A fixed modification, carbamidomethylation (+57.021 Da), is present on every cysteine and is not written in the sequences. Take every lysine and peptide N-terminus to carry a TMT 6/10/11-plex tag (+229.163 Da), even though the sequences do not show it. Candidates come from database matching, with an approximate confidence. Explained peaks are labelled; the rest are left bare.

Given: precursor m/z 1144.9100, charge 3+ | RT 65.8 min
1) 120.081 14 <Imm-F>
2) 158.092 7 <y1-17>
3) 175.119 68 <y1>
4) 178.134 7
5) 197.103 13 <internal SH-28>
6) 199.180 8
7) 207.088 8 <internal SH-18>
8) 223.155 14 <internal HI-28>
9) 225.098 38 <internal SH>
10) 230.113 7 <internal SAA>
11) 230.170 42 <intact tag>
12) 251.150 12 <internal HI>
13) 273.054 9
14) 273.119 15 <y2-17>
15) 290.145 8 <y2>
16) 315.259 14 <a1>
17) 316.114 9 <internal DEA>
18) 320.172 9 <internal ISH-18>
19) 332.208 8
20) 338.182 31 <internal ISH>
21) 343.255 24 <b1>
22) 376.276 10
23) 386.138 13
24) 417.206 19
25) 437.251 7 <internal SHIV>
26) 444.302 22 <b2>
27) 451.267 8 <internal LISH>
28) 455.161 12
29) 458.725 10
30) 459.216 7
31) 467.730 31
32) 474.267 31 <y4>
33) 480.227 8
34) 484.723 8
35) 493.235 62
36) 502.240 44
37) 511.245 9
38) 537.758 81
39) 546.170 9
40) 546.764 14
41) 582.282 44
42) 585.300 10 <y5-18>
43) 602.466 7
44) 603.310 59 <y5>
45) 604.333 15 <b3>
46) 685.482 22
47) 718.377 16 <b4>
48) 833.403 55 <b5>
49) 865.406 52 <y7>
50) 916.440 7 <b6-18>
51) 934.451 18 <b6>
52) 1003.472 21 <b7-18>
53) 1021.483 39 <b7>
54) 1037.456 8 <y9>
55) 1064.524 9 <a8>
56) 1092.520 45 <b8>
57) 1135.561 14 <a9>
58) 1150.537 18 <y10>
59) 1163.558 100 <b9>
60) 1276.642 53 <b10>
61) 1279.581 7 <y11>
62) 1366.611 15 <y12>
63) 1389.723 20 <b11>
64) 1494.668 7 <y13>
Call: LTCNDTSAALLISHIVQSEIGDFDEALDR
Estimated probability: 99%
Mods: only the fixed ones | Molecular formula: C144[13C]4H239N38[15N]O52S | Calculated mass: 3431.7082 Da | Explained intensity: 69% | Backbone bonds with an ion: 21 of 28 | Source protein: FERM, ARHGEF and pleckstrin domain-containing protein 1 (Farp1, F1LYQ8) | Position in protein: 149-177 | Residues the ladder does not order: I12-V16, G21-D22, F23-D24, A26-L27

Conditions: The sample is from Rattus norvegicus. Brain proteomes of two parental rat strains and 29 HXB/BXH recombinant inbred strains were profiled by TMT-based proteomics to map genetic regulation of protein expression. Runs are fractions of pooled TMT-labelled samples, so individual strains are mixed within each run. Conditions of this sample: material: whole brain. Proteins were digested with trypsin. MS instrument: Orbitrap Fusion | fragmentation: HCD.